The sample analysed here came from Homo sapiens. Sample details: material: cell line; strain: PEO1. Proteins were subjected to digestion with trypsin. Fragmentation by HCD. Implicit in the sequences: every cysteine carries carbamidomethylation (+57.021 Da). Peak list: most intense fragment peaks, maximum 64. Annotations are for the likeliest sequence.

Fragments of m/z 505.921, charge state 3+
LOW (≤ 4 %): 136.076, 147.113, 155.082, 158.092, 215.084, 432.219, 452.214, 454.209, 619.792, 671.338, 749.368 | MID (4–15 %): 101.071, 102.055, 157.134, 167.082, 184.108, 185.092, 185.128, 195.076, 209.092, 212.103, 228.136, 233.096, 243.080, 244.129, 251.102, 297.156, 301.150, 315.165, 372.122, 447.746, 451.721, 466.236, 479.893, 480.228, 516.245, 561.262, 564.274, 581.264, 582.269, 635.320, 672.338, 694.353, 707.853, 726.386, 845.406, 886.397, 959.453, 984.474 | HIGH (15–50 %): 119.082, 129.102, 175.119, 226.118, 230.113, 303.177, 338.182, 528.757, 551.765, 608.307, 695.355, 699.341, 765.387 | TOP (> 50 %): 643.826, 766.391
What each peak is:
ion	m/z
Q immonium	101.071
E immonium	102.055
y1-17	158.092
y1	175.119
b2-18	212.103
b2	230.113
b3	301.150
y2	303.177
y3	432.219
y7^2+	452.214
y8^2+	516.245
y9^2+	551.765
y4	561.262
y10^2+	608.307
y11^2+	643.826
y12-17^2+	699.341
y12^2+	707.853
y7-17	886.397
What it could be:
1) TQALAQARDEEQR (0.99)
PTMs: none
Backbone bonds with an ion: 10 of 12
Species: Homo sapiens
Neutral mass: 1514.741 Da
Stretches of unproven order: A7-D9